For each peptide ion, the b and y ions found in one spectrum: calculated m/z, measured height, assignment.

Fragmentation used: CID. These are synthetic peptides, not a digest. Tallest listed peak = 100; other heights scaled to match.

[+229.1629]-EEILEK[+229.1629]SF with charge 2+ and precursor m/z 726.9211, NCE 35
359.213 22 b_1
426.755 1 y_5 2+
488.255 49 b_2
547.818 1 y_7 2+
600.866 51 b_6 2+
601.339 69 b_3
610.376 52 y_3
644.382 100 b_7 2+
714.424 25 b_4
739.419 20 y_4
843.466 42 b_5
852.503 37 y_5
965.587 39 y_6
1094.630 25 y_7

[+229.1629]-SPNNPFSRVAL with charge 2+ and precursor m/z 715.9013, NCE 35
317.202 39 b_1
458.309 4 y_4
528.298 12 b_3
545.341 10 y_5
557.804 6 y_10 2+
565.301 77 b_8 2+
614.835 40 b_9 2+
642.341 74 b_4
650.354 52 b_10 2+
692.409 5 y_6
739.394 2 b_5
789.462 38 y_7
886.462 18 b_6
903.505 12 y_8
973.494 8 b_7
1017.548 6 y_9
1114.600 100 y_10

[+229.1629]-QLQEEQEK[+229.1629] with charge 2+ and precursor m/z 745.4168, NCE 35
358.229 65 b_1
376.276 42 y_1
471.313 31 b_2
505.318 15 y_2
510.264 3 y_6 2+
599.371 55 b_3
633.377 49 y_3
728.414 86 b_4
762.419 37 y_4
857.457 51 b_5
891.462 52 y_5
985.515 28 b_6
1019.521 48 y_6
1114.558 34 b_7
1132.605 100 y_7

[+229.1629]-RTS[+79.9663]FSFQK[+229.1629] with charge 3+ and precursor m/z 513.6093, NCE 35
193.639 3 b_1 2+
244.163 6 b_2 2+
252.671 7 y_2 2+
326.205 6 y_3 2+
327.662 15 b_3 2+
369.721 2 y_4 2+
376.276 46 y_1
386.271 24 b_1
401.197 8 b_4 2+
443.255 4 y_5 2+
444.713 44 b_5 2+
487.319 100 b_2
504.334 60 y_2
526.754 5 y_6 2+
577.278 1 y_7 2+
582.276 32 b_7 2+
651.403 63 y_3
654.317 3 b_3
738.435 94 y_4
801.386 1 b_4
885.503 17 y_5

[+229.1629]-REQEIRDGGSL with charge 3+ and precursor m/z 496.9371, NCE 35
219.134 2 y_2
258.161 5 b_2 2+
322.190 2 b_3 2+
386.271 100 b_1
443.253 5 b_5 2+
448.204 2 y_5
487.749 2 y_9 2+
521.304 2 b_6 2+
578.817 2 b_7 2+
604.305 5 y_6
635.839 2 b_9 2+
679.355 2 b_10 2+
717.389 7 y_7

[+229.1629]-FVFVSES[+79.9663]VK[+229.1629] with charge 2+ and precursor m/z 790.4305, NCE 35
376.276 45 y_1
377.239 27 b_1
429.712 2 y_5 2+
475.344 56 y_2
476.307 41 b_2
479.246 2 y_6 2+
602.315 100 y_8 2+
623.375 25 b_3
642.343 12 y_3
722.444 43 b_4
771.385 7 y_4
809.476 13 b_5
858.417 16 y_5
938.518 15 b_6
957.486 13 y_6
1104.554 11 y_7
1105.517 16 b_7
1203.622 7 y_8
1204.585 7 b_8